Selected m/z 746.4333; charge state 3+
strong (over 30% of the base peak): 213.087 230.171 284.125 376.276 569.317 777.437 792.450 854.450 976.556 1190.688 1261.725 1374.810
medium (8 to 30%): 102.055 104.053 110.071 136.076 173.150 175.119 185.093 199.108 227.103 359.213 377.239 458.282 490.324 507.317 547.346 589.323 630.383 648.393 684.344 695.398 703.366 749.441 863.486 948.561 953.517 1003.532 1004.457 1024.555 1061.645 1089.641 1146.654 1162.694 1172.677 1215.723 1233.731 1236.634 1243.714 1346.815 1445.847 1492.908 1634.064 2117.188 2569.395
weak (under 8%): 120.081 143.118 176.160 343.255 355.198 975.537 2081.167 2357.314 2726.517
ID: [TMT6plex]-LRDYAQLGPRYEVAK[TMT6plex] [95%]
Modifications: a TMT 6/10/11-plex tag on the N-terminus and a TMT 6/10/11-plex tag on K15
Formula: C96[13C]8H167N25[15N]2O27
Calculated monoisotopic mass: 2236.2734 Da
Explained intensity: 31%
Bond coverage: 8 of 14
Protein: WASH complex subunit 5 (WASHC5, Q12768)
Organism: Homo sapiens
Observed mass: 2236.278 Da
Residues the ladder does not order: R2-Y4, R10-A14
Fragment matches: 230.171 tag ion | 1261.725 y(9) | 777.437 b(4) | 976.556 b(6) | 376.276 y(1) | 1089.641 b(7) | 695.398 y(10)^2+ | 1243.714 b(9) | 102.055 immonium E | 1146.654 b(8) | 136.076 immonium Y | 343.255 b(1)

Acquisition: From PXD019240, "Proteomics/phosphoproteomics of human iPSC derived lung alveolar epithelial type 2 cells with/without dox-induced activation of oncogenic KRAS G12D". Organism(s): Homo sapiens. Sample conditions: strain: iPSC line with NKX2-1 GFP and SFTPC tdTomato reporters; material: iPSC-derived alveolar epithelial type 2 cells; genotype: doxycycline-inducible KRAS G12D in AAVS1; extract: whole proteome; tmt mix: doxycycline vs vehicle. Proteins were subjected to digestion with trypsin. Instrument = Q Exactive HF-X. Processing: isotope clusters collapsed and converted to charge 1; other peaks left as measured.